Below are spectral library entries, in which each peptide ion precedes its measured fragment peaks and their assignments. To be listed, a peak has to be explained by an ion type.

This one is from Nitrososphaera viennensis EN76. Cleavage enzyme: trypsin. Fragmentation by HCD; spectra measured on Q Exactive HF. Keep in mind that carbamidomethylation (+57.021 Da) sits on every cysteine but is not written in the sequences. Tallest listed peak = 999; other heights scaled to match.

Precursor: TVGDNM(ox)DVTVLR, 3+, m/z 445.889
(173.128 | 999) <a2>
(175.118 | 202) <y1>
(183.112 | 31) <b2-H2O>
(201.123 | 277) <b2>
(230.075 | 18) <int DN>
(263.069 | 27) <int M(ox)D>
(271.176 | 75) <y2-NH3>
(287.098 | 34) <int GDN>
(288.202 | 137) <y2>
(377.112 | 65) <int DNM(ox)>
(387.270 | 158) <y3>
(434.132 | 42) <int GDNM(ox)>
(487.211 | 81) <b5>
(488.317 | 994) <y4>
(587.385 | 193) <y5>
(684.400 | 46) <y6-H2O>
(685.274 | 20) <b7-CH4SO>
(702.413 | 149) <y6>
(731.263 | 17) <b7-H2O>
(749.273 | 114) <b7>
(785.449 | 19) <y7-CH4SO>
Reliability: high, 99%

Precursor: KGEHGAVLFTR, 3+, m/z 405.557
(120.080 | 189) <F immonium>
(158.091 | 84) <y1-NH3>
(175.119 | 402) <y1>
(218.102 | 165) <b4-NH3^2>
(226.615 | 187) <b4^2>
(246.612 | 276) <b5-NH3^2>
(255.126 | 327) <b5^2>
(259.139 | 90) <y2-NH3>
(268.662 | 73) <y4^2>
(276.166 | 132) <y2>
(282.132 | 203) <b6-NH3^2>
(290.644 | 267) <b6^2>
(324.129 | 90) <int GEH>
(331.666 | 77) <b7-NH3^2>
(340.179 | 68) <b7^2>
(373.219 | 221) <y7-H2O^2>
(399.884 | 199) <precursor-NH3^3>
(423.233 | 922) <y3>
(450.754 | 83) <y8^2>
(452.225 | 96) <b4>
(492.219 | 126) <b5-NH3>
(536.317 | 999) <y4>
(543.785 | 123) <y10^2>
(563.253 | 139) <b6-NH3>
(580.284 | 234) <b6>
(635.385 | 328) <y5>
(662.323 | 108) <b7-NH3>
(679.348 | 166) <b7>
(706.423 | 153) <y6>
(763.443 | 202) <y7>
Reliability: high, 99%

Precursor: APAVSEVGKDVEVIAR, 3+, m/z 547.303
(141.102 | 720) <a2>
(143.117 | 141) <int AV-CO>
(169.097 | 740) <b2>
(171.112 | 99) <int AV>
(175.118 | 168) <y1>
(186.123 | 181) <int GK>
(187.107 | 61) <int VS>
(189.087 | 45) <int SE-CO>
(217.081 | 137) <int SE>
(240.133 | 269) <b3>
(246.155 | 87) <y2>
(258.145 | 35) <int AVS>
(268.165 | 125) <int PAV>
(298.138 | 82) <int VSE-H2O>
(311.207 | 122) <a4>
(316.149 | 86) <int VSE>
(339.200 | 69) <b4>
(359.238 | 148) <y3>
(387.186 | 64) <int AVSE>
(458.307 | 187) <y4>
(465.273 | 63) <y8^2>
(484.238 | 51) <int PAVSE>
(493.784 | 140) <y9^2>
(523.624 | 999) <y15^3>
(543.318 | 253) <y10^2>
(583.305 | 45) <int PAVSEV>
(587.349 | 326) <y5>
(598.834 | 58) <y11-H2O^2>
(607.838 | 110) <y11^2>
(642.847 | 37) <y12-NH3^2>
(651.354 | 786) <y12^2>
(686.417 | 254) <y6>
(691.886 | 42) <y13-H2O^2>
(700.888 | 507) <y13^2>
(727.395 | 32) <y14-H2O^2>
(736.407 | 778) <y14^2>
(784.933 | 161) <y15^2>
(785.435 | 178) <y15^2 isotope>
(801.444 | 561) <y7>
(929.538 | 91) <y8>
(986.559 | 539) <y9>
(1085.627 | 146) <y10>
(1214.662 | 29) <y11>
(1301.698 | 99) <y12>
Reliability: high, 99%

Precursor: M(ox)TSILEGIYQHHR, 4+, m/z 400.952
(136.075 | 227) <Y immonium>
(158.092 | 50) <y1-NH3>
(175.118 | 999) <y1>
(185.091 | 179) <b2-CH4SO>
(249.090 | 147) <b2>
(312.178 | 115) <y2>
(318.111 | 71) <b3-H2O>
(370.682 | 112) <y5^2>
(431.195 | 180) <b4-H2O>
(449.236 | 145) <y3>
(455.734 | 193) <y7^2>
(511.250 | 136) <y8-H2O^2>
(520.256 | 120) <y8^2>
(577.292 | 81) <y4>
(740.358 | 124) <y5>
Reliability: high, 99%

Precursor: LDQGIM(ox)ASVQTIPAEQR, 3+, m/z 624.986
(143.117 | 50) <int GI-CO>
(169.097 | 23) <int PA>
(171.112 | 22) <int GI>
(175.118 | 101) <y1>
(201.123 | 27) <a2>
(219.079 | 30) <int M(ox)A>
(228.133 | 36) <int VQ>
(229.118 | 33) <b2>
(244.092 | 32) <int DQ>
(299.170 | 36) <int QGI>
(300.657 | 178) <y5^2>
(303.176 | 97) <y2>
(357.176 | 26) <b3>
(414.197 | 41) <b4>
(503.256 | 62) <y4>
(527.281 | 43) <b5>
(583.282 | 43) <y5-NH3>
(600.308 | 999) <y5>
(674.316 | 36) <b6>
(713.392 | 58) <y6>
(745.353 | 37) <b7>
(814.370 | 30) <b8-H2O>
(832.385 | 38) <b8>
(913.443 | 42) <b9-H2O>
(924.483 | 26) <y8-H2O>
(931.452 | 32) <b9>
(942.497 | 63) <y8>
(1059.510 | 22) <b10>
(1142.549 | 74) <b11-H2O>
(1160.560 | 29) <b11>
Reliability: high, 99%

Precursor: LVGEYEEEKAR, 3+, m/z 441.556
(129.102 | 101) <int VG-CO>
(136.075 | 801) <Y immonium>
(157.097 | 107) <int VG>
(159.076 | 182) <int GE-CO>
(175.118 | 282) <y1>
(185.164 | 811) <a2>
(187.071 | 116) <int GE>
(213.159 | 117) <b2>
(265.117 | 105) <int EY-CO>
(293.113 | 90) <int EY>
(350.133 | 50) <int GEY>
(374.250 | 93) <y3>
(381.191 | 82) <y6^2>
(435.883 | 41) <precursor-NH3^3>
(462.723 | 274) <y7^2>
(503.291 | 165) <y4>
(518.238 | 67) <y8-H2O^2>
(527.244 | 63) <y8^2>
(555.755 | 999) <y9^2>
(605.289 | 249) <y10^2>
(632.336 | 284) <y5>
(743.362 | 64) <y6-H2O>
(761.374 | 369) <y6>
(907.418 | 56) <y7-NH3>
(924.440 | 373) <y7>
(1110.507 | 68) <y9>
Reliability: high, 99%